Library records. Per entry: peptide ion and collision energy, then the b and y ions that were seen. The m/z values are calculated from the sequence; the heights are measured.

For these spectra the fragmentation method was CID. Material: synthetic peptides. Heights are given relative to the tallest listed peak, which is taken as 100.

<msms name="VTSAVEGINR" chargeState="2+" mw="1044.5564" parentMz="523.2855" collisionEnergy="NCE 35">
<mz>175.119 201.123 288.155 289.162 344.193 359.193 402.246 423.227 458.261 459.267 473.751 587.304 588.310 644.325 687.378 757.409 758.416 845.448 871.452 946.495</mz>
<relInt>32 27 6 24 11 24 17 21 62 100 16 38 95 10 41 10 16 70 13 5</relInt>
<ann>"y1" "b2" "b3" "y2" "y6^2+" "b4" "y3" "y8^2+" "b5" "y4" "y9^2+" "b6" "y5" "b7" "y6" "b8" "y7" "y8" "b9" "y9"</ann>
</msms>

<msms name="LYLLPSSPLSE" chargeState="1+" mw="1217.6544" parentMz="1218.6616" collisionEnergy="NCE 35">
<mz>445.229 503.323 532.261 600.376 687.408 716.346 774.440 829.430 871.492 942.514 984.576 1071.609 1105.578</mz>
<relInt>9 2 4 2 2 100 14 31 2 7 7 10 2</relInt>
<ann>"y4" "b4" "y5" "b5" "b6" "y7" "b7" "y8" "b8" "y9" "b9" "b10" "y10"</ann>
</msms>

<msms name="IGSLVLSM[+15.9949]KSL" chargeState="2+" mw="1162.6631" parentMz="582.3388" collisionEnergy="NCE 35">
<mz>171.113 219.134 258.145 347.229 347.694 371.229 397.228 453.770 470.297 473.276 494.264 497.286 516.792 525.797 670.413 694.380 793.449 817.449 906.533 945.544 993.565 1032.576 1050.586</mz>
<relInt>1 8 9 18 4 8 3 12 47 14 38 10 69 21 6 100 44 8 9 27 8 13 10</relInt>
<ann>"b2" "y2" "b3" "y3" "y6^2+" "b4" "y7^2+" "y8^2+" "b5" "b9^2+" "y4" "y9^2+" "b10^2+" "y10^2+" "b7" "y6" "y7" "b8" "y8" "b9" "y9" "b10" "y10"</ann>
</msms>

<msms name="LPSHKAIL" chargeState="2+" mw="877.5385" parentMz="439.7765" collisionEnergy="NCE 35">
<mz>132.102 211.144 245.186 291.192 298.176 316.223 317.687 334.708 374.229 383.235 563.330 581.377 634.367 668.409 747.451 765.462</mz>
<relInt>2 7 4 2 1 2 9 20 94 100 4 6 10 21 10 7</relInt>
<ann>"y1" "b2" "y2" "y5^2+" "b3" "y3" "b6^2+" "y6^2+" "b7^2+" "y7^2+" "b5" "y5" "b6" "y6" "b7" "y7"</ann>
</msms>

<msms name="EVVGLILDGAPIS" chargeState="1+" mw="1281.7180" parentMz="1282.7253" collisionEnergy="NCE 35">
<mz>611.376 672.356 724.460 785.440 839.487 896.509 955.546 967.546 1054.614 1064.599 1177.683</mz>
<relInt>4 3 4 2 7 6 2 100 2 4 22</relInt>
<ann>"b6" "y7" "b7" "y8" "b8" "b9" "y10" "b10" "y11" "b11" "b12"</ann>
</msms>

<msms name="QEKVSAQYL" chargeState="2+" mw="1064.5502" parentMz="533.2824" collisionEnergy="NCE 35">
<mz>295.165 386.203 423.224 467.735 494.261 581.293 771.400 808.456</mz>
<relInt>70 10 10 100 5 10 35 10</relInt>
<ann>"y2" "b3" "y3" "b8^2+" "y4" "y5" "b7" "y7"</ann>
</msms>

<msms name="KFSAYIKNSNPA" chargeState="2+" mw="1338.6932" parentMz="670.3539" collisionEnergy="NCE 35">
<mz>187.108 276.171 301.151 315.664 363.203 388.183 434.240 489.256 502.226 520.282 532.772 577.304 597.303 606.306 625.830 630.321 710.387 743.405 838.482 906.468 952.525 977.505 1039.557 1064.537 1153.600 1211.605</mz>
<relInt>1 10 4 1 3 2 9 2 5 4 2 26 23 8 27 38 42 30 18 27 4 14 11 47 100 40</relInt>
<ann>"y2" "b2" "y3" "y6^2+" "b3" "y4" "b4" "y9^2+" "y5" "b9^2+" "y10^2+" "b10^2+" "b5" "y11^2+" "b11^2+" "y6" "b6" "y7" "b7" "y8" "b8" "y9" "b9" "y10" "b10" "y11"</ann>
</msms>

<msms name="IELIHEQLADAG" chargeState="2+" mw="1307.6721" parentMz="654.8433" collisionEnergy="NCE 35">
<mz>243.134 262.103 333.140 356.218 368.205 432.235 446.225 469.302 477.238 488.777 524.295 533.780 574.283 581.809 598.301 606.361 617.327 703.326 735.404 840.385 863.462 953.469 976.546 1047.583 1066.553 1162.610</mz>
<relInt>4 8 12 5 2 23 10 4 2 6 14 8 7 93 9 15 100 3 3 6 16 2 21 32 7 8</relInt>
<ann>"b2" "y3" "y4" "b3" "b6^2+" "b7^2+" "y5" "b4" "y9^2+" "b8^2+" "b9^2+" "y10^2+" "y6" "b10^2+" "y11^2+" "b5" "b11^2+" "y7" "b6" "y8" "b7" "y9" "b8" "b9" "y10" "b10"</ann>
</msms>

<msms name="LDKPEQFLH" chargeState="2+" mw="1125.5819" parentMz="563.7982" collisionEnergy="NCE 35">
<mz>229.118 269.161 356.187 357.213 385.695 416.229 449.743 454.266 486.263 507.256 544.288 583.309 673.330 711.367 770.383 858.436 898.478 971.520</mz>
<relInt>2 7 2 5 3 9 78 2 7 13 5 3 4 5 100 5 4 36</relInt>
<ann>"b2" "y2" "b6^2+" "b3" "y6^2+" "y3" "y7^2+" "b4" "b8^2+" "y8^2+" "y4" "b5" "y5" "b6" "y6" "b7" "y7" "b8"</ann>
</msms>

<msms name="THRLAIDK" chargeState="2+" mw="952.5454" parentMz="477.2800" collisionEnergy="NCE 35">
<mz>147.113 239.114 254.653 262.140 290.172 346.714 358.227 375.224 395.215 404.227 426.756 446.261 508.299 559.345 579.336 692.420 715.446 807.447 852.505</mz>
<relInt>19 16 1 36 7 11 3 18 21 71 25 16 8 12 48 74 25 100 5</relInt>
<ann>"y1" "b2" "b4^2+" "y2" "b5^2+" "b6^2+" "y6^2+" "y3" "b3" "b7^2+" "y7^2+" "y4" "b4" "y5" "b5" "b6" "y6" "b7" "y7"</ann>
</msms>

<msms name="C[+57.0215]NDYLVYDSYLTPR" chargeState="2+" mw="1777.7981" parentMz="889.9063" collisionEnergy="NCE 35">
<mz>272.172 275.081 373.219 390.108 486.303 507.748 553.171 557.282 649.367 666.255 736.399 752.870 765.324 809.891 851.426 928.387 1014.489 1043.414 1113.557 1130.446 1226.642 1293.509 1389.705 1406.593 1504.732 1507.641 1604.694</mz>
<relInt>13 2 38 9 12 4 12 2 21 19 19 2 37 1 29 11 100 19 51 6 23 7 14 25 4 23 1</relInt>
<ann>"y2" "b2" "y3" "b3" "y4" "y8^2+" "b4" "y9^2+" "y5" "b5" "y6" "y12^2+" "b6" "y13^2+" "y7" "b7" "y8" "b8" "y9" "b9" "y10" "b10" "y11" "b11" "y12" "b12" "b13"</ann>
</msms>

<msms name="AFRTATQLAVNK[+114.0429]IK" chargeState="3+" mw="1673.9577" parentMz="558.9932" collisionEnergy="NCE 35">
<mz>260.197 324.677 358.227 375.214 388.706 393.745 445.248 450.287 476.262 480.767 502.335 514.317 530.301 547.299 587.322 600.359 616.378 648.346 708.391 715.446 728.933 764.933 776.405 786.483 802.468 889.489 899.567 960.526 1059.595 1173.637</mz>
<relInt>6 2 52 4 11 12 36 11 2 47 13 11 14 27 5 6 42 5 14 100 4 23 18 37 3 10 9 10 5 2</relInt>
<ann>"y2" "b6^2+" "y5^2+" "b3" "b7^2+" "y6^2+" "b8^2+" "y7^2+" "b4" "b9^2+" "y3" "y8^2+" "b10^2+" "b5" "b11^2+" "y10^2+" "y4" "b6" "b12^2+" "y5" "y12^2+" "b13^2+" "b7" "y6" "y13^2+" "b8" "y7" "b9" "b10" "b11"</ann>
</msms>